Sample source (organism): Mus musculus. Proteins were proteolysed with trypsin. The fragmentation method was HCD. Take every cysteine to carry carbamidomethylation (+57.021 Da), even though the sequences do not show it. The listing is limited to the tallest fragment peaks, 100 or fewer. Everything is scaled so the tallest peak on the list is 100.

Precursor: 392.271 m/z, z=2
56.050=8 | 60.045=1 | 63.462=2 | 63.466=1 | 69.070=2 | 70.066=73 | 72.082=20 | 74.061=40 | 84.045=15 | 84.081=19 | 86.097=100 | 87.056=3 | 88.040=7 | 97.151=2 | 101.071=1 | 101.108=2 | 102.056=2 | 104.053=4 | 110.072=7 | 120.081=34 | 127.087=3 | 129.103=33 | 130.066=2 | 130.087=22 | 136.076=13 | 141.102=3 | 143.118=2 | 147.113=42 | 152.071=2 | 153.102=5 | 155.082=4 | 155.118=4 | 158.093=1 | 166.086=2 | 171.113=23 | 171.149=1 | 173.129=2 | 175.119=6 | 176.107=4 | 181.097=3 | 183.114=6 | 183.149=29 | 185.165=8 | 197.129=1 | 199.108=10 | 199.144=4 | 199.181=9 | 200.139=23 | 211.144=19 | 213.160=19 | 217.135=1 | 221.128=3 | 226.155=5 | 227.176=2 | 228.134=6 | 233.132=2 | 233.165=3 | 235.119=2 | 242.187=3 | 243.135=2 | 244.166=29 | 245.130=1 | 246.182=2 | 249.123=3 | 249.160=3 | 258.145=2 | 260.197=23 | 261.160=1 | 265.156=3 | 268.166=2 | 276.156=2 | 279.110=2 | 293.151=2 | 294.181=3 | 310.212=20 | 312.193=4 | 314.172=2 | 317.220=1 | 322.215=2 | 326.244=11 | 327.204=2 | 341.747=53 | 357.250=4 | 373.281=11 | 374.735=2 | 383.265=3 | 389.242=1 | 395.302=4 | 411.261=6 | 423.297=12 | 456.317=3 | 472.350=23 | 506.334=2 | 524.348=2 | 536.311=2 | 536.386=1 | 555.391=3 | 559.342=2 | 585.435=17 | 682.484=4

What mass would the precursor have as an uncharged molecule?
Using (m/z − 1.00728) × 2, the mass is 782.527 Da.

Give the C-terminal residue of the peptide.
K, that is, lysine.

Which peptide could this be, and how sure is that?
TPIVIIK
Estimated probability: 99%

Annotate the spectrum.
- 147.113: y1
- 260.197: y2
- 373.281: y3
- 472.350: y4
- 585.435: y5
- 682.484: y6
- 341.747: y6^2+
- 199.108: b2
- 312.193: b3
- 411.261: b4
- 524.348: b5
- 129.103: y1-18
- 130.087: y1-17
- 242.187: y2-18
- 181.097: b2-18
- 294.181: b3-18
- 506.334: b5-18
- 74.061: a1
- 171.113: a2
- 383.265: precursor-18^2+
- 183.149: PI-28 internal
- 185.165: IV-28 internal
- 199.181: II-28 internal
- 211.144: PI internal
- 213.160: IV internal
- 227.176: II internal
- 310.212: PIV internal
- 326.244: IVI internal
- 423.297: PIVI internal
- 70.066: imm(P)
- 72.082: imm(V)
- 84.081: imm(K-17)
- 86.097: imm(L/I)
- 101.108: imm(K)